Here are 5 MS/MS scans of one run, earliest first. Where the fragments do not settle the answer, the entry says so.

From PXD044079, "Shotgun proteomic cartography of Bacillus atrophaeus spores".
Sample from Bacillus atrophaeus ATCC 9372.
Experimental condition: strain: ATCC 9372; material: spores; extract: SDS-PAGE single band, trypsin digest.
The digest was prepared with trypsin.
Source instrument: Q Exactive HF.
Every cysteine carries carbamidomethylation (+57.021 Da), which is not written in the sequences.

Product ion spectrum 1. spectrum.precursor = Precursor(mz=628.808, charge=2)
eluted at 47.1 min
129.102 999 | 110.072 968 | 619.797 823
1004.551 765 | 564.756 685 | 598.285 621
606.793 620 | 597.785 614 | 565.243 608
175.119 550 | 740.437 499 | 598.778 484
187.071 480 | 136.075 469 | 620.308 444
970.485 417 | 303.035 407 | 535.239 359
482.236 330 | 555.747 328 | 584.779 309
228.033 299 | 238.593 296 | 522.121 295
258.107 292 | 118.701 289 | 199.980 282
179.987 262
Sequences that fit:
* KDLDAECLHR (40%)
Peak annotations: 175.119 = y1 +R; 564.756 = y9++; 555.747 = y9-H2O++; 619.797 = precursor-H2O++; 110.072 = Imm-H

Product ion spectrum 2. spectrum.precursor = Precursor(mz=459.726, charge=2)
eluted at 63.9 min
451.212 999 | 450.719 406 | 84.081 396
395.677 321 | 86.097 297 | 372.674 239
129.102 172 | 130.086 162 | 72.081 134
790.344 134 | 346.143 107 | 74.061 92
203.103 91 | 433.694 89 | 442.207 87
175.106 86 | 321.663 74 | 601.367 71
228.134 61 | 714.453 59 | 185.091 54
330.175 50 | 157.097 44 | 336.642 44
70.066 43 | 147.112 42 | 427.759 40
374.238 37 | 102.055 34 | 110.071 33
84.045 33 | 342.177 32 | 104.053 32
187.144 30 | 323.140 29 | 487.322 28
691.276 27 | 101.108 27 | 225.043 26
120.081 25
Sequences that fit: unknown

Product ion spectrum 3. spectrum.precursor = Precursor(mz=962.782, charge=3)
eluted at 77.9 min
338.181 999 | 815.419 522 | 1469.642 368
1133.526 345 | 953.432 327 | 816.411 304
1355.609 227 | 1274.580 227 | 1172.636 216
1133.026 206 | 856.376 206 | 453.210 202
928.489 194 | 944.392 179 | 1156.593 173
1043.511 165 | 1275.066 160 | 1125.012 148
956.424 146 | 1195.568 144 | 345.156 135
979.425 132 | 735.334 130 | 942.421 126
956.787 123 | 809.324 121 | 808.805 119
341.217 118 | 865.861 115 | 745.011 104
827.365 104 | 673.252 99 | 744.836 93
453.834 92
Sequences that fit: unidentified

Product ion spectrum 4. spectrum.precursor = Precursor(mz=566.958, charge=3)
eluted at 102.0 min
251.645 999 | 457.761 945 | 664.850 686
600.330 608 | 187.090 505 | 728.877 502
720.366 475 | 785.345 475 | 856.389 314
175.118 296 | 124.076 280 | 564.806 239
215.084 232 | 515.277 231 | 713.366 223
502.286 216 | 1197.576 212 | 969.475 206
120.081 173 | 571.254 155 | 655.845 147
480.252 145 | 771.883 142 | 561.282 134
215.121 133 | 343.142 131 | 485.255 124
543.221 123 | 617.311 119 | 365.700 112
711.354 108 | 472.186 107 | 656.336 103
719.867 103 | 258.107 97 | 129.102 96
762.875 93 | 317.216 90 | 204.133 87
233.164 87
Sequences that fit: none found

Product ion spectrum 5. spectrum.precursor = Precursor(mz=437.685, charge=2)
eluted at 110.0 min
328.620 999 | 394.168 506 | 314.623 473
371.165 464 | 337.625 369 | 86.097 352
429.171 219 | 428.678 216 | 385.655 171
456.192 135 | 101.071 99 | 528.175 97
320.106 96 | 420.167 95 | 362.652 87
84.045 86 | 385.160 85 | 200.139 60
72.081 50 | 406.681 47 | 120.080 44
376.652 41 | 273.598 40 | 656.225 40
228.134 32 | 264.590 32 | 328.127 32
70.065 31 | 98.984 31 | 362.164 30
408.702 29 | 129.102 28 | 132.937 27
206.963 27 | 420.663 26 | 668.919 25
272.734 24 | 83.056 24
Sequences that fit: no reliable match